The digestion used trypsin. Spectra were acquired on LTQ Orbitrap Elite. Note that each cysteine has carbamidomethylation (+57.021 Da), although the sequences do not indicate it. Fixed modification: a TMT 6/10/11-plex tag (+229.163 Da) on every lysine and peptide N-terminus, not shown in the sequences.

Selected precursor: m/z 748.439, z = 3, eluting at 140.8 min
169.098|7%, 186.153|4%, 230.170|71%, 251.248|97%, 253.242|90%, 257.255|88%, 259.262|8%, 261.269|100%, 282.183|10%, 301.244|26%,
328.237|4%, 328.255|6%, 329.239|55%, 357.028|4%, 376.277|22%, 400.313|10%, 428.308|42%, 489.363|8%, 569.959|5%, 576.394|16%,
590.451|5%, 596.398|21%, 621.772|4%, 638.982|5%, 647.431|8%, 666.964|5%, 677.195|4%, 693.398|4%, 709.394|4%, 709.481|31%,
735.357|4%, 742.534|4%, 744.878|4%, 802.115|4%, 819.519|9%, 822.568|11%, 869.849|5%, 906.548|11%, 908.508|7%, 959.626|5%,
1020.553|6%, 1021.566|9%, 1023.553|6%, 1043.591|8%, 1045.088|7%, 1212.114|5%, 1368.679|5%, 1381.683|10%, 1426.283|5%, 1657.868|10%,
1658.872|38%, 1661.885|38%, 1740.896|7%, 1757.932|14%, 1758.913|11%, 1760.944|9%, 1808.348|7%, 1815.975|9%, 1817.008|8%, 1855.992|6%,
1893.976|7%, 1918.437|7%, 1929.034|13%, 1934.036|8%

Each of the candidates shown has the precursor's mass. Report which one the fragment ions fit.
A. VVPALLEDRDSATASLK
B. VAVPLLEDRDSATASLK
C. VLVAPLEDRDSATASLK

Candidate A: VVPALLEDRDSATASLK. Tally of matched b and y ions: 13 for A, 11 for B and 10 for C.

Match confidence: almost certain, 99%
Matched peaks: 376.28 -> y1, 489.36 -> y2, 576.39 -> y3, 647.43 -> y4, 819.52 -> y6, 906.55 -> y7, 1021.57 -> y8, 908.51 -> y15(2+), 329.24 -> b1, 428.31 -> b2, 596.40 -> b4, 709.48 -> b5, 822.57 -> b6, 301.24 -> a1, 400.31 -> a2, 282.18 -> internal PAL, 230.17 -> cleaved tag